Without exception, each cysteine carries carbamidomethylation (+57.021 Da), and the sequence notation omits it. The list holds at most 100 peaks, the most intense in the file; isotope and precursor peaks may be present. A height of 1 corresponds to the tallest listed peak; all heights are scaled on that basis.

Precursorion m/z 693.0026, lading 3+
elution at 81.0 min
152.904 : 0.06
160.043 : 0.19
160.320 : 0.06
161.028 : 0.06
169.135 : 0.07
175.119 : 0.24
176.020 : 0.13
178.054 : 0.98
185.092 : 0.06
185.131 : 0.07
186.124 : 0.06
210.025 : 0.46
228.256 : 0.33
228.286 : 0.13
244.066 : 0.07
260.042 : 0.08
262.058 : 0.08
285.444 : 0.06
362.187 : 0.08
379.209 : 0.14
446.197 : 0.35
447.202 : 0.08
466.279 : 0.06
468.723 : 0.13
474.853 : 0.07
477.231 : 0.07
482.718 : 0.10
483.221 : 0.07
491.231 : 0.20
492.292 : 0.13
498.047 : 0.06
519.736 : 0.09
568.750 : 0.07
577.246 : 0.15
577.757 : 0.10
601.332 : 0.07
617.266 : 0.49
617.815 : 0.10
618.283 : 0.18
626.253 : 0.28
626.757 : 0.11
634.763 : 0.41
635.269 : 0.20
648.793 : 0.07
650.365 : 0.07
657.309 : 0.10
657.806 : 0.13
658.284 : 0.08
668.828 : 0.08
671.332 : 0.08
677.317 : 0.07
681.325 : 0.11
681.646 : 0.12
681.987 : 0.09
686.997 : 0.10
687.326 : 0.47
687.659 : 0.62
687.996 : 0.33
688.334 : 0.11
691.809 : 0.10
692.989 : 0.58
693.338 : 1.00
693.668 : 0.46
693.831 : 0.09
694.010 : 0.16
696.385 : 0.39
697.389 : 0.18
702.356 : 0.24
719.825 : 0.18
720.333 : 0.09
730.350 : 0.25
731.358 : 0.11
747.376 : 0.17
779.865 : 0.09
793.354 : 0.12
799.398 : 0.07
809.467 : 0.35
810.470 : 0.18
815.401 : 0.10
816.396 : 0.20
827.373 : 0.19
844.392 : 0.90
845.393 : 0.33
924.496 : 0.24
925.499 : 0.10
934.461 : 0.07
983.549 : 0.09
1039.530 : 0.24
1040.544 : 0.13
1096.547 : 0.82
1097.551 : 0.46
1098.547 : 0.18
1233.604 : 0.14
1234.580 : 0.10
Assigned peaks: 175.119 is y1, 379.209 is y3, 492.292 is y4, 696.385 is y6, 809.467 is y7, 924.496 is y8, 1039.530 is y9, 1096.547 is y10, 1233.604 is y11, 816.396 is y15²⁺, 446.197 is b4, 617.266 is b6, 730.350 is b7, 844.392 is b8, 491.231 is b9²⁺, 519.736 is b10²⁺, 577.246 is b11²⁺, 634.763 is b12²⁺, 719.825 is b14²⁺, 793.354 is b15²⁺, 362.187 is y3-NH3, 827.373 is b8-NH3, 482.718 is b9-NH3²⁺, 626.253 is b12-NH3²⁺, 702.356 is a7, 686.997 is parent-H2O³⁺, 687.326 is parent-NH3³⁺, 447.202 is b4+i, 483.221 is b9-NH3²⁺+i, 626.757 is b12-NH3²⁺+i, 635.269 is b12²⁺+i, 687.659 is parent-NH3³⁺+i, 687.996 is parent-NH3³⁺+2i, 688.334 is parent-NH3³⁺+3i, 697.389 is y6+i, 720.333 is b14²⁺+i, 731.358 is b7+i, 810.470 is y7+i, 845.393 is b8+i, 925.499 is y8+i, 1097.551 is y10+i, 1098.547 is y10+2i
Candidate: RSSDGNLNHGDDLGFIFGR 0.99
Molecular formula: C88H133N29O30; Theoretical neutral mass: 2075.9773 Da; Error: +4.2 ppm; Explained intensity: 57%; Backbone bonds with an ion: 13 of 18; Neutral mass: 2075.986 Da; Order not shown by the fragments: R1-D4, G5-N6, F17-G18

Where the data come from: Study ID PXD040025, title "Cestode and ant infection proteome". Sample: Temnothorax nylanderi. Proteolytic enzyme: trypsin. Tandem mass spectra were obtained on Q Exactive HF by means of HCD fragmentation.